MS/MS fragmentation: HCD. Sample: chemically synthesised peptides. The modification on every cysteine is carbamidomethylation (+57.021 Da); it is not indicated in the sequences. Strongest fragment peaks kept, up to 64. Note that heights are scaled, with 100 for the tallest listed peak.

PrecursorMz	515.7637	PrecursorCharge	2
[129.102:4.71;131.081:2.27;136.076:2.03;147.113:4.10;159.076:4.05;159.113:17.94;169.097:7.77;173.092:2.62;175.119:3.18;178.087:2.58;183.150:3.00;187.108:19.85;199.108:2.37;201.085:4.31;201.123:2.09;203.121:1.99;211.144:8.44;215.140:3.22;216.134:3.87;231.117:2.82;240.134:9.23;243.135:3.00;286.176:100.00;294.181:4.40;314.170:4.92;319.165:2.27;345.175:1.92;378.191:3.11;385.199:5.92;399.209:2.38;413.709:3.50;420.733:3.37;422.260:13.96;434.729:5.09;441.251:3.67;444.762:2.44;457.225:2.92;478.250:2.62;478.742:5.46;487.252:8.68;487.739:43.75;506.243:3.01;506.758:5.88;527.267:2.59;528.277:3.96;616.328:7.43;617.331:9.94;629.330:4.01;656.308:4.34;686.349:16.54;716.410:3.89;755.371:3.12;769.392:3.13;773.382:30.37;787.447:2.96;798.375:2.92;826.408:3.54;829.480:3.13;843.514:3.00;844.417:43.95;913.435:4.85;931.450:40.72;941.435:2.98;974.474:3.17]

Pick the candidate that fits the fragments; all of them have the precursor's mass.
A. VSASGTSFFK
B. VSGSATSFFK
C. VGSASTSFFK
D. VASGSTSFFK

A, peptide VSASGTSFFK. Matched b and y ions per candidate: 11 for A, 8 for B, 6 for C and 7 for D.

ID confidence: 0.99
Peak labels: y1 at 147.113 | y2 at 294.181 | y3 at 441.251 | y4 at 528.277 | y5 at 629.330 | y6 at 686.349 | y7 at 773.382 | y8 at 844.417 | y9 at 931.450 | b2 at 187.108 | b4 at 345.175 | y1-H2O at 129.102 | y7-H2O at 755.371 | y7-H2O^2 at 378.191 | y8-H2O at 826.408 | y8-H2O^2 at 413.709 | y9-H2O at 913.435 | y9-H2O^2 at 457.225 | b2-H2O at 169.097 | b3-H2O at 240.134 | a2 at 159.113 | precursor-H2O^2 at 506.758 | internal-SA-CO at 131.081 | internal-SA at 159.076